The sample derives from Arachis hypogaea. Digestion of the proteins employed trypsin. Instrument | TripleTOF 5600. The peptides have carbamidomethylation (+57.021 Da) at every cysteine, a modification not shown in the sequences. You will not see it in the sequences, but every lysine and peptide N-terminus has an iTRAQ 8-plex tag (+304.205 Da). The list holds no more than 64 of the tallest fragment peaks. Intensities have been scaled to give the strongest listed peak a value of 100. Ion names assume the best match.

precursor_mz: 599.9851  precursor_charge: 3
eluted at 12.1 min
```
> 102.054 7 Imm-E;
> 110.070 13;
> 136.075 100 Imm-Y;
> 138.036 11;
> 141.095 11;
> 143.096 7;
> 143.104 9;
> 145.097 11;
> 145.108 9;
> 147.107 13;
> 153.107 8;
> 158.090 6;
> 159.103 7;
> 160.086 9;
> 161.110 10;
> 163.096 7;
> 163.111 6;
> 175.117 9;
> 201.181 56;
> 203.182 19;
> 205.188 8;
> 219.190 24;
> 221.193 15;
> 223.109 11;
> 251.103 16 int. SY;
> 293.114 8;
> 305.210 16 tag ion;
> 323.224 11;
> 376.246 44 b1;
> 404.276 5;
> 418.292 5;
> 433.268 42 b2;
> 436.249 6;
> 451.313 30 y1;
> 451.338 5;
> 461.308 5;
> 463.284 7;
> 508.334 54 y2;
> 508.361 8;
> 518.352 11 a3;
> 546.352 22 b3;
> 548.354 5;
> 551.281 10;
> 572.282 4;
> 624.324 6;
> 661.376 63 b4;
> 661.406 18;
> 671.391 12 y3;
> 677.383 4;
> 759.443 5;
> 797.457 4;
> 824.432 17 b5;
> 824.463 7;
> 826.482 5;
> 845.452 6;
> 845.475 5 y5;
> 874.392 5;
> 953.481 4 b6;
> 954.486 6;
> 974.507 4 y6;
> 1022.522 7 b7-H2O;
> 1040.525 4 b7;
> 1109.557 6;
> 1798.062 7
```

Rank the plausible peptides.
AGIDYESSYGK
Assignment confidence: 99%
Could also be: -

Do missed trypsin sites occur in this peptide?
Zero missed sites.

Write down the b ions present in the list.
b1, b2, b3, b4, b5, b6 and b7.

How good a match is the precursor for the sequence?
-4.0 ppm, based on a calculated m/z of 599.9875.